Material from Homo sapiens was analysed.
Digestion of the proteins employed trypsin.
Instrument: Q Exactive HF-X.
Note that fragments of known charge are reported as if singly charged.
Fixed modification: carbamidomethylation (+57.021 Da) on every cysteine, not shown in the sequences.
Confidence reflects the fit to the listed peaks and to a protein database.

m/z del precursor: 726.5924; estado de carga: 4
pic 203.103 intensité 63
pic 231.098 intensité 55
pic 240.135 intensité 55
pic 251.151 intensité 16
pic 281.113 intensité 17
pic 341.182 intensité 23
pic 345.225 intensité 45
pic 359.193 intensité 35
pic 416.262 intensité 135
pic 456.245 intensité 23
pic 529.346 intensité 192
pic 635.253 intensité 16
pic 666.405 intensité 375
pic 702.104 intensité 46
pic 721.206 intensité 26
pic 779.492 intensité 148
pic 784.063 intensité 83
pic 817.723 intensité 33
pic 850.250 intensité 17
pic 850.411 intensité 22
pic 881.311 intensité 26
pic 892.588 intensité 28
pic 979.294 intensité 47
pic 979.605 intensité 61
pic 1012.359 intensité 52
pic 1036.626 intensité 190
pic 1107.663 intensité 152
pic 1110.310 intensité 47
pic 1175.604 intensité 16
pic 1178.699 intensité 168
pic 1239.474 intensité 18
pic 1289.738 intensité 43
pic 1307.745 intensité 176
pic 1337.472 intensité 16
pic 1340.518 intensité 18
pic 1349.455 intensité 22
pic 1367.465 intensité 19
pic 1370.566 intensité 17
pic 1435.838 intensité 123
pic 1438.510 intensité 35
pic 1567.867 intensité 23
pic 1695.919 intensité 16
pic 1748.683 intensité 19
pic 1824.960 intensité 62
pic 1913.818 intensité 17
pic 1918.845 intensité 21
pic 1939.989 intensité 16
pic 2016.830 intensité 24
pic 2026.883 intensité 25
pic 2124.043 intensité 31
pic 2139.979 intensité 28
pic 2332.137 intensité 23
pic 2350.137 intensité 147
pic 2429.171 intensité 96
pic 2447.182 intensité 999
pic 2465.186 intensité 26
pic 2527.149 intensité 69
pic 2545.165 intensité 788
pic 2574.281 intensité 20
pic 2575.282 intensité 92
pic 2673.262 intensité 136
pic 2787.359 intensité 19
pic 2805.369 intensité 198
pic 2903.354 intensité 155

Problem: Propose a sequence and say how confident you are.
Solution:
* TEKPPES(+79.97)DDEEMKEAAGSLLHLAGIR (near certain)

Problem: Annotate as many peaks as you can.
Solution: 203.10 a2 | 231.10 b2 | 251.15 int LH | 341.18 b3-H2O | 345.23 y3 | 359.19 b3 | 416.26 y4 | 456.25 b4 | 529.35 y5 | 666.41 y6 | 702.10 precursor-H3PO4 4+ | 721.21 int PPES(+79.97)DD | 779.49 y7 | 979.61 y9 | 1036.63 y10 | 1107.66 y11 | 1178.70 y12 | 1289.74 y13-H2O | 1307.75 y13 | 1337.47 b11 | 1435.84 y14 | 1695.92 y16 | 1824.96 y17 | 1913.82 b18-H3PO4 | 1939.99 y18 | 2026.88 b19-H3PO4 | 2124.04 y20-H3PO4 | 2139.98 b20-H3PO4 | 2350.14 y22-H3PO4 | 2447.18 y23-H3PO4 | 2527.15 y23-H2O | 2545.17 y23 | 2575.28 y24-H3PO4 | 2673.26 y24 | 2903.35 precursor

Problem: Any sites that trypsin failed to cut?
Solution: It contains 1, located after K13.

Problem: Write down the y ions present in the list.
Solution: y3, y4, y5, y6, y7, y9, y10, y11, y12, y13, y14, y16, y17, y18, y23 and y24.